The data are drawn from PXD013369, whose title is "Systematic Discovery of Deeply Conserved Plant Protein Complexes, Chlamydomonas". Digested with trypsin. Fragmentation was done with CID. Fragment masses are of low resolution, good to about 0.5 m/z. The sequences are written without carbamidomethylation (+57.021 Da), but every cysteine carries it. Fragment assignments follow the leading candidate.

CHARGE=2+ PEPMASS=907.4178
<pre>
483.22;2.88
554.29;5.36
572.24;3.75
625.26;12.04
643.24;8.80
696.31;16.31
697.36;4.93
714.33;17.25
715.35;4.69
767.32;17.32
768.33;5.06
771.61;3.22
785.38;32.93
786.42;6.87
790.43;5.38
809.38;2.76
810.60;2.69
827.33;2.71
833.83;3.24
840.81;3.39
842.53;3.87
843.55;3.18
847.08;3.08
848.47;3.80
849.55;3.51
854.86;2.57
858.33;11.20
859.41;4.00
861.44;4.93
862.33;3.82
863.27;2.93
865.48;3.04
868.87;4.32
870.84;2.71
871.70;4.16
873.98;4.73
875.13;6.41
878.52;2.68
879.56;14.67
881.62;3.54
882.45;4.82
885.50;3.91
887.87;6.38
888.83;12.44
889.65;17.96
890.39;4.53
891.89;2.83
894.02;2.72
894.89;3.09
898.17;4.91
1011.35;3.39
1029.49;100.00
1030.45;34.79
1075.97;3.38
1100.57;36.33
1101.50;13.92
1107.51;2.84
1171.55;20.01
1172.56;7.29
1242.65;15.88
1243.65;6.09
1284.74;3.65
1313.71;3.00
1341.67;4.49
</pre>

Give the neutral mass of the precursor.
First m/z − 1.00728, then × 2: 1812.821 Da.

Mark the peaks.
790.43,y7
861.44,y8 +A
1029.49,y10 +PA
1100.57,y11 +A
1171.55,y12 +A
1242.65,y13 +A
1313.71,y14 +A
572.24,b7
643.24,b8 +A
714.33,b9 +A
785.38,b10 +A
882.45,b11 +P
483.22,b6-H2O
554.29,b7-H2O
625.26,b8-H2O
696.31,b9-H2O
767.32,b10-H2O
697.36,b9-H2O M+1
715.35,b9 M+1
768.33,b10-H2O M+1
786.42,b10 M+1
1030.45,y10 M+1
1101.50,y11 M+1
1172.56,y12 M+1
1243.65,y13 M+1

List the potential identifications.
EAAAASAAAAPAADGEEQGR (secure)

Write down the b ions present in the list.
b7, b8, b9, b10 and b11.